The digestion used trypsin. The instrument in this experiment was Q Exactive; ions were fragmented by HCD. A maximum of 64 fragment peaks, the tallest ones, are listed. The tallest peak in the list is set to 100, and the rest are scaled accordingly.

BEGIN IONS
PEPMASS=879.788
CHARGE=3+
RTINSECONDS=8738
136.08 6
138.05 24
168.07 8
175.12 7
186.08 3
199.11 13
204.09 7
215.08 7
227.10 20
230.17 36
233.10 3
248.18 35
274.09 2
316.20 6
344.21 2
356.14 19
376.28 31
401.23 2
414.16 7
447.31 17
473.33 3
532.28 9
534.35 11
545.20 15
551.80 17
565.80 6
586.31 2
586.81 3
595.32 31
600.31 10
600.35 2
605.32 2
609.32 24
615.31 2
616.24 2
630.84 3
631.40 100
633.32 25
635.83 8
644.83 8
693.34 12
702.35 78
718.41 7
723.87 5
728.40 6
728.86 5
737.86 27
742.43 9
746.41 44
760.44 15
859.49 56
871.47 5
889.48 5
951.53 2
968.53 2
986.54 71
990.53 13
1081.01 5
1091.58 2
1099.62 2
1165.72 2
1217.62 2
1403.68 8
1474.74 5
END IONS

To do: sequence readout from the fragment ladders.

Charge 3+ and m/z 879.788 put the neutral mass of the precursor at 2636.342 Da.

Starting from water plus a proton (19.018), the y series reads from the C-terminus:
y1 376.28: +357.26 = K(+229.16)
y2 447.31: +71.03 = A
y3 534.35: +87.04 = S
y4 631.40: +97.05 = P
y5 760.44: +129.04 = E
y6 889.48: +129.04 = E
y7 986.54: +97.06 = P
y8 1099.62: +113.08 = L/I
Last y ion to MH+: 1537.73 = a gap, not read here

Beginning at a proton (1.007), read the b ions from the N-terminus:
b1 344.21: +343.20 = N with the terminal +229.16
b2 401.23: +57.02 = G
b3 532.28: +131.05 = M
b4 633.32: +101.04 = T
b5 746.41: +113.09 = L/I
b6 859.49: +113.08 = L/I
b7 990.53: +131.04 = M

b 990.53 plus y 1099.62 differs from the neutral mass plus two protons by 548.21 = a gap, not read here

So far the sequence reads (tmt)-NGMTLLM[548.21]LPEEPSAK(tmt), with masses in place of the unread parts. Each L may be isoleucine.

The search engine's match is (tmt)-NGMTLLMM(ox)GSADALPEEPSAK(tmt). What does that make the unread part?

548.21 = M(ox)GSADA (calculated 548.190)
Peptide mass: 2636.327 Da (calculated).

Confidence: 90%
Explained peaks:
y1 +K(tmt): 376.28
y2 +A: 447.31
y3 +S: 534.35
y4 +P: 631.40
y4²⁺: 316.20
y5 +E: 760.44
y6 +E: 889.48
y7 +P: 986.54
y8 +L: 1099.62
b1 +(tmt)-N: 344.21
b2 +G: 401.23
b3 +M: 532.28
b4 +T: 633.32
b5 +L: 746.41
b6 +L: 859.49
b7 +M: 990.53
y5-H2O: 742.43
y6-H2O: 871.47
y7-H2O: 968.53
b4-H2O: 615.31
b5-H2O: 728.40
b10-CH4SO: 1217.62
b12-CH4SO: 1403.68
a4: 605.32
a5: 718.41
int(PE-CO): 199.11
int(MT-H2O): 215.08
int(PE): 227.10
int(MT): 233.10
int(PEE): 356.14
cleaved tag: 230.17